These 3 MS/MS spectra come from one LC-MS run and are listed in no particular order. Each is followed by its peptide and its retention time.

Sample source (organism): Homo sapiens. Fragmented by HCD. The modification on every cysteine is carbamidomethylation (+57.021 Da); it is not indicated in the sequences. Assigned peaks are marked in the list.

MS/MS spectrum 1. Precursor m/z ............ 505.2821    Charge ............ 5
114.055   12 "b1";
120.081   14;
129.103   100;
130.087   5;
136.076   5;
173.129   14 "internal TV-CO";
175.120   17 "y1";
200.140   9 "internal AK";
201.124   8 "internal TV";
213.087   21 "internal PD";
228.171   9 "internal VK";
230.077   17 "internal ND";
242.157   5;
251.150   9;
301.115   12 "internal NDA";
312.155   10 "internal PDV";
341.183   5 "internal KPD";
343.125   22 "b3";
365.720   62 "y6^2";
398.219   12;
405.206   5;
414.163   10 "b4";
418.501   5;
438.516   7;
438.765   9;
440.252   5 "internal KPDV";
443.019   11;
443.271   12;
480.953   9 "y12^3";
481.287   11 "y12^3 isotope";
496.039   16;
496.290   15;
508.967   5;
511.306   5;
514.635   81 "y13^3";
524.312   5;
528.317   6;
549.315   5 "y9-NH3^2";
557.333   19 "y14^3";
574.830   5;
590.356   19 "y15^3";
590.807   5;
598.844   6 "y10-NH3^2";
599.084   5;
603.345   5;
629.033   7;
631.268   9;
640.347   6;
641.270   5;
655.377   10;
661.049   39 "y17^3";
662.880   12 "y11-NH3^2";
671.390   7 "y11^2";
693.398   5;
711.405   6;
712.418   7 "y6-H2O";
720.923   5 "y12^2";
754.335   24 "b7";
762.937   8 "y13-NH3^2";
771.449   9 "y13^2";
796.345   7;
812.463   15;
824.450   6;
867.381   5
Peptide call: [Acetyl]-ANDAKPDVKTVQVLRDTANRLR
ID confidence: 0.99
RT (min): 54.3

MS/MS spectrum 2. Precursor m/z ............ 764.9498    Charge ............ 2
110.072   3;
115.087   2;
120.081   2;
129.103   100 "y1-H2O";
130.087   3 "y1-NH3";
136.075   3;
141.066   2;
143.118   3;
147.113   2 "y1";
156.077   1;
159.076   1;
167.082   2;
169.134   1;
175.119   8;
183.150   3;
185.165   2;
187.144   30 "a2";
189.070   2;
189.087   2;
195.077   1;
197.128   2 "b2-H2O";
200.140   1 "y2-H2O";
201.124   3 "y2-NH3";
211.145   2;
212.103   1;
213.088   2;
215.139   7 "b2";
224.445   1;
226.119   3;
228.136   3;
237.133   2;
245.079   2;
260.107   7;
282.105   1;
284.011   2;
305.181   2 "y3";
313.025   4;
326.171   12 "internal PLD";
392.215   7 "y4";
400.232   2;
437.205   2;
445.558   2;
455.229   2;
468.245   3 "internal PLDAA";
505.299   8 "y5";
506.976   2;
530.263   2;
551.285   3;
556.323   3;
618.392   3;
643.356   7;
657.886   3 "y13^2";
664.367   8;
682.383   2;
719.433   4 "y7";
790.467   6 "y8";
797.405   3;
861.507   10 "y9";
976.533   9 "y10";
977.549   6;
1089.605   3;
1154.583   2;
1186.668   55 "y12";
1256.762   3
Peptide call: TIKPLDAATIISSAK
ID confidence: 0.99
RT (min): 60.5

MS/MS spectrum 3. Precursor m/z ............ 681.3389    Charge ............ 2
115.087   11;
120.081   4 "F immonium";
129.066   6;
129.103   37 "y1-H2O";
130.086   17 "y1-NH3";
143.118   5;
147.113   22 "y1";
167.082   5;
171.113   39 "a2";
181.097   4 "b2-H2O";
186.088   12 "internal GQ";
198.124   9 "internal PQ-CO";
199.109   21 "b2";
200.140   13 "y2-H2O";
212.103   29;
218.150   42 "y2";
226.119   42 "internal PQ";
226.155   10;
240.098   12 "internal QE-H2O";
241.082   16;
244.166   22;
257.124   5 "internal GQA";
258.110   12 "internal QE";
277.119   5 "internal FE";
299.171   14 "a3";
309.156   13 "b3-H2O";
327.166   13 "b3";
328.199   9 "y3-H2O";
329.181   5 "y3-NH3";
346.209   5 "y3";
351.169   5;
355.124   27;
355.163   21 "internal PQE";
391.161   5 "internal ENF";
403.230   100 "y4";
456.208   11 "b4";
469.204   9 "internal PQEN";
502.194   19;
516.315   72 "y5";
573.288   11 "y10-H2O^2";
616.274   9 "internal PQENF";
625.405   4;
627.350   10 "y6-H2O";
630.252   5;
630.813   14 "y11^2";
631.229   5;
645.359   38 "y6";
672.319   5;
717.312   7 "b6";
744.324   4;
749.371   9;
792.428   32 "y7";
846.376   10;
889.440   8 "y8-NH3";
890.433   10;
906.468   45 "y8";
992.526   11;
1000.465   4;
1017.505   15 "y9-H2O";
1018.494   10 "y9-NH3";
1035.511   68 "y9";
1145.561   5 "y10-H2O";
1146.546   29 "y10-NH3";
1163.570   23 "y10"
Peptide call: TPQENFEIGQAK
ID confidence: 0.99
RT (min): 43.8